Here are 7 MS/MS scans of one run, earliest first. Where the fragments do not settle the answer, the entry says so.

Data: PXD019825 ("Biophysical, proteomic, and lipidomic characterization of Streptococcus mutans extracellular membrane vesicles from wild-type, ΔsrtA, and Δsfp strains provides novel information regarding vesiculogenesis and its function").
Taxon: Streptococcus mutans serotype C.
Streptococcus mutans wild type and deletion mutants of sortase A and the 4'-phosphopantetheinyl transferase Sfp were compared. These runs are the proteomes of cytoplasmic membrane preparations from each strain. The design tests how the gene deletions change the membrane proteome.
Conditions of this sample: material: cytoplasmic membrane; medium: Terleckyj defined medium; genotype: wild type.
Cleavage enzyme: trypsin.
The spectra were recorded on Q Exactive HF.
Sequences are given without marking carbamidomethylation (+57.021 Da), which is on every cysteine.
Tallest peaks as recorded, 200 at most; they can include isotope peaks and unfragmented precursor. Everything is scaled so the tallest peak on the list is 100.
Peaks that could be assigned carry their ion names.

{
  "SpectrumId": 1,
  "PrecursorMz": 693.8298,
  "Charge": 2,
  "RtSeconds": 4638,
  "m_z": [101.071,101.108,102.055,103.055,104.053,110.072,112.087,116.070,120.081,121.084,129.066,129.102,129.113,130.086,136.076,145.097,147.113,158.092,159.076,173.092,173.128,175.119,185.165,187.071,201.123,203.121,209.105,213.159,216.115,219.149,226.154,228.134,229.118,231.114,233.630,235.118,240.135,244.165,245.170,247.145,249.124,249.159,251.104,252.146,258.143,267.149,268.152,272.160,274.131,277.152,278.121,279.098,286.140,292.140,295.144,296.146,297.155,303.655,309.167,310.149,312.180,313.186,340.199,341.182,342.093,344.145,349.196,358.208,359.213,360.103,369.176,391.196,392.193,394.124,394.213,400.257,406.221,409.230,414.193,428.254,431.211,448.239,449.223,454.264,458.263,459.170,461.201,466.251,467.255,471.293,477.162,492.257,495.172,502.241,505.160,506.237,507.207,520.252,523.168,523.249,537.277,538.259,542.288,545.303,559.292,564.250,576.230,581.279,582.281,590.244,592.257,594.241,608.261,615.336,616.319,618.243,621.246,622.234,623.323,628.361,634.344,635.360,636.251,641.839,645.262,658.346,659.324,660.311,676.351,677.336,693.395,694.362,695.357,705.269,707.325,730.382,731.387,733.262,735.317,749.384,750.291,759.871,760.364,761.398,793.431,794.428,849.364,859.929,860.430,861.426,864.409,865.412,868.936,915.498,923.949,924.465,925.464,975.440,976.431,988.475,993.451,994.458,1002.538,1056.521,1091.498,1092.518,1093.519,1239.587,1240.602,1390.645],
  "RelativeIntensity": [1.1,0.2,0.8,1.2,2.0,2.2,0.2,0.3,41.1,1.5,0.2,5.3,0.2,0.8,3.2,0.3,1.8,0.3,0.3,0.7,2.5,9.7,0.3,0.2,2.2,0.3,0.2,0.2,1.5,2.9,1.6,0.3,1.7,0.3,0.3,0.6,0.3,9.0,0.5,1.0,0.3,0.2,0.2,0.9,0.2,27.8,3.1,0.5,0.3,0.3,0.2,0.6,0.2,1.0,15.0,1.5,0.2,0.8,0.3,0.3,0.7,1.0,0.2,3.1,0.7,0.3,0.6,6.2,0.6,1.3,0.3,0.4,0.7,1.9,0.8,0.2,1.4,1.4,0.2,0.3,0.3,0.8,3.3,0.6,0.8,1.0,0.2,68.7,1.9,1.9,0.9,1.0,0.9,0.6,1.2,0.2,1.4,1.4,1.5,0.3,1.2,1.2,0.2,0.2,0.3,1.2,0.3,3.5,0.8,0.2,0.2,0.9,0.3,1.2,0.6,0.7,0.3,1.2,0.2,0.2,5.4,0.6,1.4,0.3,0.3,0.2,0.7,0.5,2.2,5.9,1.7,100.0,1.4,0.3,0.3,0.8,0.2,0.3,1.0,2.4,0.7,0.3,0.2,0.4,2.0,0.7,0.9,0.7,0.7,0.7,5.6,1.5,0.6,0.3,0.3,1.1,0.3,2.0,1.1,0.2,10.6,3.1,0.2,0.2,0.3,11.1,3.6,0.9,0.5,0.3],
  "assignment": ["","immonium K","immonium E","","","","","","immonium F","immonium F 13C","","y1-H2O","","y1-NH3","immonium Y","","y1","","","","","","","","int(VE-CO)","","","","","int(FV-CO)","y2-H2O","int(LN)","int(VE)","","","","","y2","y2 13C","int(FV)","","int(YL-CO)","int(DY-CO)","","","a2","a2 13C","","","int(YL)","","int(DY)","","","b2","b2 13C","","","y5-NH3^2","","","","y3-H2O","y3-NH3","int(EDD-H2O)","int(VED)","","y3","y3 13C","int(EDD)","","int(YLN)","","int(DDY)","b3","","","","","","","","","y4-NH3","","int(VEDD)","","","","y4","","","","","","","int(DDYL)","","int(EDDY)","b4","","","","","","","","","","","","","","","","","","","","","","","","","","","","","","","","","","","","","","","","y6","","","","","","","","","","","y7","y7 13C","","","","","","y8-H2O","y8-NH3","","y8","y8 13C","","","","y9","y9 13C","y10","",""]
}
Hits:
1. FFVEDDYLNPK (99%)
Formula: C66H91N13O20 | Protein: Translation initiation factor IF-2 (infB, Q8DVP9) | Protein's organism: Streptococcus mutans | Order taken from the database: D6-Y7

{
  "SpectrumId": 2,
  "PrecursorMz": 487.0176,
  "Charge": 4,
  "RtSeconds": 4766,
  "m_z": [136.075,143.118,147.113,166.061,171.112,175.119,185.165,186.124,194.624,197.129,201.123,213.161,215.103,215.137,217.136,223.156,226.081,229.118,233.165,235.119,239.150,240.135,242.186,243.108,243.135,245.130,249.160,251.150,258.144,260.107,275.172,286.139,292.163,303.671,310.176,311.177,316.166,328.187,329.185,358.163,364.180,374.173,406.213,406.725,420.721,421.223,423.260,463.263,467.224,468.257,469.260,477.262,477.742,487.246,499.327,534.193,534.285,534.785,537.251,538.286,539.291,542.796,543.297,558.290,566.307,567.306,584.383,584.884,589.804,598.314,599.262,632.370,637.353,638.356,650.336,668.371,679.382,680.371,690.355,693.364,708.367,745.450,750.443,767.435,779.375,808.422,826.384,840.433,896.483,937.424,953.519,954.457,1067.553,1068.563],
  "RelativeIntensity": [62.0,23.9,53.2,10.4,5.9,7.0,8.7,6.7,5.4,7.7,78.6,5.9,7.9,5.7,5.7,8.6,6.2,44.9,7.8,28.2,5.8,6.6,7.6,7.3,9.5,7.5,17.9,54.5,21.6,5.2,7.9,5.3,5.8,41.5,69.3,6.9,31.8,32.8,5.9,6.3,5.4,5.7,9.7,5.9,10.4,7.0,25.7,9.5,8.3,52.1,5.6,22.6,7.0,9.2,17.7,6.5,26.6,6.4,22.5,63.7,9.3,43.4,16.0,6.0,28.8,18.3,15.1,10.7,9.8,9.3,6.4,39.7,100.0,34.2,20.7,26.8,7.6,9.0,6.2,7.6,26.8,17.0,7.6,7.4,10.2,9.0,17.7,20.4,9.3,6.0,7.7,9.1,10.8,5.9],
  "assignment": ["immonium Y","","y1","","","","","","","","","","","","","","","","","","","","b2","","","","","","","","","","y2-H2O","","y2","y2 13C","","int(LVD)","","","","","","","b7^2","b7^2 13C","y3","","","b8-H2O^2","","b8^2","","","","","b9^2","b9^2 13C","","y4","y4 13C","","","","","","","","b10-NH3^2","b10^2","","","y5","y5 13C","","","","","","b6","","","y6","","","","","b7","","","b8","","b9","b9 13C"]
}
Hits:
1. LKQDAHFINQLVDLYK (99%)
Formula: C90H141N23O25 | Protein: ATP-dependent helicase/deoxyribonuclease subunit B (rexB, Q8DT75) | Protein's organism: Streptococcus mutans | Order taken from the database: L1-K2, Q3-H6
Likely also present: IHPFAIELMMQK (3+, m/z 486.59): 251.150 b2, 275.172 y2, 406.213 y3, 537.251 y4, 566.307 b5, 650.336 y5, 779.375 y6

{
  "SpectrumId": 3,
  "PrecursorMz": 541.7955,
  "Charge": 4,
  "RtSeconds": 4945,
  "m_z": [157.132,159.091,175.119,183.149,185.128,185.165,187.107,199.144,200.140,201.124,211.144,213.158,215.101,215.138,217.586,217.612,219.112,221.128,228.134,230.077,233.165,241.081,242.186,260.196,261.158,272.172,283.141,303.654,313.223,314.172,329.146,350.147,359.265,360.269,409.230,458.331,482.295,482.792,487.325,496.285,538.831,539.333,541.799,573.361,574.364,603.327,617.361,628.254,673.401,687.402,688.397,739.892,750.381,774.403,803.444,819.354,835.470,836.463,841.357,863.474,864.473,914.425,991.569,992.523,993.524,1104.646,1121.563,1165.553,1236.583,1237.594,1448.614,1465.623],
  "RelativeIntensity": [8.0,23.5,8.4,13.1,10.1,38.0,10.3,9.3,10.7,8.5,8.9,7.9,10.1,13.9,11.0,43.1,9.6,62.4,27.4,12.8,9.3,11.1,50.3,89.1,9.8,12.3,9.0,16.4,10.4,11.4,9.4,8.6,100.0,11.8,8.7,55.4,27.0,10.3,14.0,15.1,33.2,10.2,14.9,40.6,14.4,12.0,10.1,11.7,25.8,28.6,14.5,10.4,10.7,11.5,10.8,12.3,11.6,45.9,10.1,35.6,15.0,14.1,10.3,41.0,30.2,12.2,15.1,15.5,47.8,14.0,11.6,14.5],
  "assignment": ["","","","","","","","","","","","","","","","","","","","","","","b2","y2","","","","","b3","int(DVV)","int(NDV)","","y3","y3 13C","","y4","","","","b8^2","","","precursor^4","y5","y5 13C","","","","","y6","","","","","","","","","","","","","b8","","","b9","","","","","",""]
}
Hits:
1. IKAFLDRFIEEDNDVVIK (99%)
Formula: C99H158N24O30 | Protein: Protein translocase subunit SecA (secA, Q8DSF0) | Protein's organism: Streptococcus mutans | Order taken from the database: I1-K2, F4-F8, E10-D12, I17-K18

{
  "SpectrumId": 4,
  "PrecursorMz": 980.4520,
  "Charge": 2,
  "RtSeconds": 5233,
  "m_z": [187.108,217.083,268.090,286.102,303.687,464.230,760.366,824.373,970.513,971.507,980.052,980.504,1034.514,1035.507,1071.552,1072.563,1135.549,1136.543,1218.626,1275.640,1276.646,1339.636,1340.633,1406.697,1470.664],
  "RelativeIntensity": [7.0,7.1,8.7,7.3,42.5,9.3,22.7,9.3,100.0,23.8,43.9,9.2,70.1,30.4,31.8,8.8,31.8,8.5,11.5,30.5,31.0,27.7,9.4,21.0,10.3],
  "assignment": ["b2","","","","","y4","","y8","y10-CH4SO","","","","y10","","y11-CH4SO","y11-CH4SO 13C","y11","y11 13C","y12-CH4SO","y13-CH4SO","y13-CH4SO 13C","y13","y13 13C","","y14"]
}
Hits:
1. SVDTSMGFTPLGGVM(+15.99)MGTR (80%)
2. SVDTSMGFTPLGGVMM(+15.99)GTR (10%)
Protein: Acetate kinase (ackA, Q8DS57) | Protein's organism: Streptococcus mutans

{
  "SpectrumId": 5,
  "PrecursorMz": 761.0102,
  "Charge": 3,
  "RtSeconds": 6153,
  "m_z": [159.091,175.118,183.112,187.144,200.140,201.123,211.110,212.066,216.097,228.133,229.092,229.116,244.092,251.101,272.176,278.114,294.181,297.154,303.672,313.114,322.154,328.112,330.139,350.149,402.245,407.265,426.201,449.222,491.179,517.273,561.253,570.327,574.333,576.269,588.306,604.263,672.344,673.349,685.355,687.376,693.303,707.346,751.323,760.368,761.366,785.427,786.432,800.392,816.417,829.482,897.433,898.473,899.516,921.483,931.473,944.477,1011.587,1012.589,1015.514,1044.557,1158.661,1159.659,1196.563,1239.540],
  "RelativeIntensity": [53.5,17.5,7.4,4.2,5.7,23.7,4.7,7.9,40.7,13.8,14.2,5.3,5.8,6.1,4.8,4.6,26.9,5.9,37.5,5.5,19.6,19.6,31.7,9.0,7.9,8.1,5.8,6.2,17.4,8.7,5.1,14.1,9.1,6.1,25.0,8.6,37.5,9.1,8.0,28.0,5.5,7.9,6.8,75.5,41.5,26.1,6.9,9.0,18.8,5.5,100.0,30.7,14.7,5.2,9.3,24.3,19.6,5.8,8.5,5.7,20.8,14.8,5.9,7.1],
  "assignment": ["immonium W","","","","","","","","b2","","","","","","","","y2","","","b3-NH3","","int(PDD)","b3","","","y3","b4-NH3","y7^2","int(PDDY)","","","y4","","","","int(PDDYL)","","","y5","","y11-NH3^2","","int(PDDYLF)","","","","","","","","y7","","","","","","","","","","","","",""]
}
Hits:
1. TNNLSYWYNNNPDDYLFK (99%)
Formula: C105H141N25O33 | Protein: ABC transporter ATP-binding protein (IGS65_002780, A0AAX1K4P6) | Protein's organism: Streptococcus mutans | Order taken from the database: T1-N2, L4-N11, P12-D13, F17-K18

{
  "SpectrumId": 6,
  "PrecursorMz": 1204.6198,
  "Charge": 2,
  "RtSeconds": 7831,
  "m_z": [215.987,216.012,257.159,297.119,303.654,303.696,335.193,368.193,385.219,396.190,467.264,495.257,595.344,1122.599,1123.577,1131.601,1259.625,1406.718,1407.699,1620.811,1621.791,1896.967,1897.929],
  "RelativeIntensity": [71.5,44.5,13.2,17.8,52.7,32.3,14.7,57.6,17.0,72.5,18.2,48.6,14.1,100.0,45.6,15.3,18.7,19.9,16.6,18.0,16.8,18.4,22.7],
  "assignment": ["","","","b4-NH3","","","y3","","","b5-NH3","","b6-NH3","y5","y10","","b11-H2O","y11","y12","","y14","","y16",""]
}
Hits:
1. QGAGVVYLDVFHPDIMAFLSTK (90%)
Formula: C112H170N26O31S | Protein: Ribonucleoside-diphosphate reductase (nrdE, A0AAX1K5T3) | Protein's organism: Streptococcus mutans | Order taken from the database: Q1-V6, Y7-L8, D9-V10, P13-A17, F18-L19, S20-K22

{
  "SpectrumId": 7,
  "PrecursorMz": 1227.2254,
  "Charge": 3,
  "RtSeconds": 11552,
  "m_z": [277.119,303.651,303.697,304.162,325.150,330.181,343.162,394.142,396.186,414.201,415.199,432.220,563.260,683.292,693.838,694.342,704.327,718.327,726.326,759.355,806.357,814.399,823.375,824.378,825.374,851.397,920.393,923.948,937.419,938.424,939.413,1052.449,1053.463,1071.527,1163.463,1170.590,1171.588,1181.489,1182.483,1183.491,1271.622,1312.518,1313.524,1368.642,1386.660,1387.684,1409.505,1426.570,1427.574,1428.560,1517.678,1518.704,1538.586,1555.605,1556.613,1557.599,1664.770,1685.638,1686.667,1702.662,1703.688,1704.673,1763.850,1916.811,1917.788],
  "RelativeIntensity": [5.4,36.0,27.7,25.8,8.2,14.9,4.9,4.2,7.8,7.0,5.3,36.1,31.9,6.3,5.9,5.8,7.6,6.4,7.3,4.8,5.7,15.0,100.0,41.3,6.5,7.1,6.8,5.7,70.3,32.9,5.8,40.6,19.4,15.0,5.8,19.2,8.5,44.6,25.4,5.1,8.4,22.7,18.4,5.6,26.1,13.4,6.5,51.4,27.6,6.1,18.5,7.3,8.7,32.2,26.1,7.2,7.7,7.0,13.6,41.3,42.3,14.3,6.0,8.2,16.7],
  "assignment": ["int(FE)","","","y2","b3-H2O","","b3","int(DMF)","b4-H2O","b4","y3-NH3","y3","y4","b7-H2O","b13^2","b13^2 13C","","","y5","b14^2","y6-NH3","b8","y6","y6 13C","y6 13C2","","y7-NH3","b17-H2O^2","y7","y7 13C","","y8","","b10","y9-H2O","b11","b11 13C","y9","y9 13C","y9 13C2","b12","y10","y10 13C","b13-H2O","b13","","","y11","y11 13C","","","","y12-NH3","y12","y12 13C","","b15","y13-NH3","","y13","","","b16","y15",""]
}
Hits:
1. EVNAESALKEVTDMFVTLFENMEDNPYMQER (99%)
Formula: C158H243N39O56S3 | Protein: Phosphoenolpyruvate-protein phosphotransferase (ptsI, P45595) | Protein's organism: Streptococcus mutans | Order taken from the database: E1-N3, E5-L8, K9-E10, T17-L18, E30-R31